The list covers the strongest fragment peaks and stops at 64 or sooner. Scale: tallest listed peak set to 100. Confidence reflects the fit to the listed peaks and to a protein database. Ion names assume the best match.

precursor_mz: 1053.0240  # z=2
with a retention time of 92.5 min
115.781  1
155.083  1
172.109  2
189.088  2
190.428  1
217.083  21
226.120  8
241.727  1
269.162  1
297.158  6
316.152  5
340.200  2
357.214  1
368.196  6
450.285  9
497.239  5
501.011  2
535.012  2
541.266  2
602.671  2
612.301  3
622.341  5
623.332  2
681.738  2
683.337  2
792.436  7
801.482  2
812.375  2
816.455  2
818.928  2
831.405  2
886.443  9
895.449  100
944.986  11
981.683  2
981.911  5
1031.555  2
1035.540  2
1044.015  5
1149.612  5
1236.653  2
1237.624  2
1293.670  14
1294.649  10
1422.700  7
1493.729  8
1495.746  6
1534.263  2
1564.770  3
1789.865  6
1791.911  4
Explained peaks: 450.285 [y3 +RFK], 622.341 [y5 +GD], 792.436 [y7 +GI], 1035.540 [y10 +SGV], 1149.612 [y12 +GG], 1236.653 [y13 +S], 1293.670 [y14 +G], 1422.700 [y15 +E], 1493.729 [y16 +A], 1564.770 [y17 +A], 1789.865 [y20 +PGA], 895.449 [y20^2], 944.986 [y21^2 +V], 217.083 [b2 +SE], 316.152 [b3 +V], 541.266 [b6 +PGA], 612.301 [b7 +A], 683.337 [b8 +A], 812.375 [b9 +E], 886.443 [y20-H2O^2], 189.088 [a2], 1044.015 [precursor-H2O^2], 155.083 [internal PG], 226.120 [internal PGA], 297.158 [internal PGAA], 368.196 [internal PGAAA], 497.239 [internal PGAAAE]
ID: SEVPGAAAEGSGGSGVGIGDRFK
Probability: 0.99
Not ruled out: n/a
Modified residues: none | Calculated monoisotopic mass: 2104.0185 Da | Mass error: +7.1 ppm | Bond coverage: 12 of 22 | Protein: Endoplasmic reticulum membrane protein complex subunit 7 (EMC7, Q9NPA0) | Residues: 24-46 | Species: Homo sapiens | Measured neutral mass: 2104.033 Da | Stretches of unproven order: S1-E2, P4-A6, S14-V16, G17-I18, G19-D20, R21-K23

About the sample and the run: The biological material was derived from Homo sapiens. Conditions of this sample: method: Q Exactive, LC-MS/MS. Fragmentation was carried out by HCD.